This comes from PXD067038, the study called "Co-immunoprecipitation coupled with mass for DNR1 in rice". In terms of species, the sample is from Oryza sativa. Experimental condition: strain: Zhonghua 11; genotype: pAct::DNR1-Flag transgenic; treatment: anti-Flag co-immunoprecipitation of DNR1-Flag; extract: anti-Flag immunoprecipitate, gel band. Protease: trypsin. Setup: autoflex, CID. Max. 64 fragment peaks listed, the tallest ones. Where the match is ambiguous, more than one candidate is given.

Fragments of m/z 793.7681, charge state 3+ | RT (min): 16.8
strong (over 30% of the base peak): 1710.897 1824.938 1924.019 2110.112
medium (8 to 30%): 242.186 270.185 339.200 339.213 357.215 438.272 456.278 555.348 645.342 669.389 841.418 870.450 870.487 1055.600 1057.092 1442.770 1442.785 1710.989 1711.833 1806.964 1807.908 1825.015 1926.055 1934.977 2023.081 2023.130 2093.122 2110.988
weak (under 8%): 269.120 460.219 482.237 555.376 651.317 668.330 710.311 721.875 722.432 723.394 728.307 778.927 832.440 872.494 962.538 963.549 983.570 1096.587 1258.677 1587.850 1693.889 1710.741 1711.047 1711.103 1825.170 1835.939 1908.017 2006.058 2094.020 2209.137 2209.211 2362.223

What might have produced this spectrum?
{"(cam)-LVSVVNPGNPSGAFIPKPMLER": "85%"}

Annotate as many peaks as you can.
[(645.342, "y5"), (870.487, "y7"), (983.570, "y8"), (1258.677, "y11"), (1442.785, "y13"), (778.927, "y14^2"), (1710.897, "y16"), (1824.938, "y17"), (1924.019, "y18"), (2023.081, "y19"), (2110.112, "y20"), (2209.211, "y21"), (270.185, "b2"), (357.215, "b3"), (456.278, "b4"), (555.348, "b5"), (669.389, "b6"), (1693.889, "y16-NH3"), (1806.964, "y17-H2O"), (1807.908, "y17-NH3"), (2006.058, "y19-NH3"), (2093.122, "y20-NH3"), (1096.587, "y21-NH3^2"), (339.200, "b3-H2O"), (438.272, "b4-H2O"), (242.186, "a2"), (460.219, "internal PSGAF")]

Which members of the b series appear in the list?
b2, b3, b4, b5 and b6.

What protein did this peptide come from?
Os01g0178000 protein (P0509B06.2-1, A2ZPW5), residues 168 to 189.